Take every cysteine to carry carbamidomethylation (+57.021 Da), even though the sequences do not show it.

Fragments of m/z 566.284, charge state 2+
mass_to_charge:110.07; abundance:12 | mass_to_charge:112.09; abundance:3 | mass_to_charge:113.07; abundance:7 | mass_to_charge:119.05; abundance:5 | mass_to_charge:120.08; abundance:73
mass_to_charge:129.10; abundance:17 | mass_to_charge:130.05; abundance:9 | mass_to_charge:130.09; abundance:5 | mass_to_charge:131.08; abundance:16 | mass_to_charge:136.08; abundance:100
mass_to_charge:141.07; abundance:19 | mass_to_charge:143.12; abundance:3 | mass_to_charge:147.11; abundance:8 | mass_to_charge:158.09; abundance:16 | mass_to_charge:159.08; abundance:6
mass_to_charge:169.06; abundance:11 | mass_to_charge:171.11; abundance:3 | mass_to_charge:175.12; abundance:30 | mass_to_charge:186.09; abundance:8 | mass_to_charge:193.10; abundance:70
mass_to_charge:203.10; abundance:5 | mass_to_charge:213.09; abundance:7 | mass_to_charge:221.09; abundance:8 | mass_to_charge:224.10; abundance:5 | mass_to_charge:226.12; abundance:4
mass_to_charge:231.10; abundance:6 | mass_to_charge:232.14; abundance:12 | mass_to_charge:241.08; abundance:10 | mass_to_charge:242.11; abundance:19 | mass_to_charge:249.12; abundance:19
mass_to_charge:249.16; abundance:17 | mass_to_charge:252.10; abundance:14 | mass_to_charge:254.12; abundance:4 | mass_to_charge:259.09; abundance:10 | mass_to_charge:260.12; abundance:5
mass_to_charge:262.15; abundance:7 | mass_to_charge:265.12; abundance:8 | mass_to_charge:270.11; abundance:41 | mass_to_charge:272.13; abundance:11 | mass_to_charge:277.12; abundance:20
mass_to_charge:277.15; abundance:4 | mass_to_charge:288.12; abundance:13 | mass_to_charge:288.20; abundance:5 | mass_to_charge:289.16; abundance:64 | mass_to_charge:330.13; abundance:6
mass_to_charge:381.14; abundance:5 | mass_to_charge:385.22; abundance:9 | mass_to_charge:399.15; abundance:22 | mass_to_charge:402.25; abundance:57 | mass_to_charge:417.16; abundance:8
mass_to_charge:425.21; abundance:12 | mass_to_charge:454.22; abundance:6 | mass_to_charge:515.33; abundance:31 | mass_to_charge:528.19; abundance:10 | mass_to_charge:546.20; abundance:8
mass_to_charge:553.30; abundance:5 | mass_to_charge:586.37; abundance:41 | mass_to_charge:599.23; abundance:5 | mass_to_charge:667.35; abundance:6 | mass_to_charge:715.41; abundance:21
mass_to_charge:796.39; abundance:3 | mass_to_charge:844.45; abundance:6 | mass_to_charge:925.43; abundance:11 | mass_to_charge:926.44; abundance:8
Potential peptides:
1. [Acetyl]-SGTEEAILGGR (99%)
Explained intensity: 48%
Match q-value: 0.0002
Protein: DNA repair protein RAD52 homolog (RAD52, P43351)
Protein positions: 2-12
Neutral mass: 1130.553 Da
Residues whose order the peaks leave open: G2-T3
Marked peaks: {"y1": 175.12, "y2": 232.14, "y3": 289.16, "y4": 402.25, "y5": 515.33, "y6": 586.37, "y7": 715.41, "y8": 844.45, "b1": 130.05, "b3": 288.12, "b4": 417.16, "b5": 546.20, "y1-NH3": 158.09, "y3-NH3": 272.13, "y4-NH3": 385.22, "b2-H2O": 169.06, "b3-H2O": 270.11, "b4-H2O": 399.15, "b5-H2O": 528.19, "b6-H2O": 599.23, "a2": 159.08, "a3": 260.12, "int LG-CO": 143.12, "int LG": 171.11, "int TE-CO": 203.10, "int TE-H2O": 213.09, "int TE": 231.10, "int EE-H2O": 241.08, "int EE": 259.09, "int EEA": 330.13, "R-NH3 immonium": 112.09}

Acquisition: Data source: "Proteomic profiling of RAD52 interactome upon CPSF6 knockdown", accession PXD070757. The sample under study is from Homo sapiens. The sample: strain: HEK293T; material: cells; genotype: control shRNA; treatment: RAD52-FLAG bait; extract: anti-FLAG immunoprecipitation. The protease here was trypsin. Precursors were fragmented using HCD; instrument: Q Exactive.